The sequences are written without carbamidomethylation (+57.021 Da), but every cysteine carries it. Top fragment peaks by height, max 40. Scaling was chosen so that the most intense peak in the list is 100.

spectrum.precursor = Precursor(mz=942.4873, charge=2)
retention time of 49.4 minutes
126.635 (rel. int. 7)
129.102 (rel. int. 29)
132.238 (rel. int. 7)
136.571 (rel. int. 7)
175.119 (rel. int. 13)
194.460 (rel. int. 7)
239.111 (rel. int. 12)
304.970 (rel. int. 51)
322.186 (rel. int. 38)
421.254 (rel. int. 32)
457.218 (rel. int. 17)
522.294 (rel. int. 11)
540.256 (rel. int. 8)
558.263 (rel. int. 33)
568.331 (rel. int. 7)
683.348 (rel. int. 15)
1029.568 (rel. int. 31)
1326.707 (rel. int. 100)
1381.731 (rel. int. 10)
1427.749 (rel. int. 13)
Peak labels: {"175.12": "y1", "239.11": "internal HT", "457.22": "b4", "540.26": "b5-H2O", "558.26": "b5", "1029.57": "y10", "1326.71": "y13", "1427.75": "y14"}
Matches:
#1 ATFHTPEAPPNLAPAPPR | toss-up

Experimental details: The sample comes from Mus musculus. Sample conditions: material: male germ cells; fraction: fraction 3. Protein cleavage by trypsin. Spectra were recorded on Q Exactive HF using HCD fragmentation.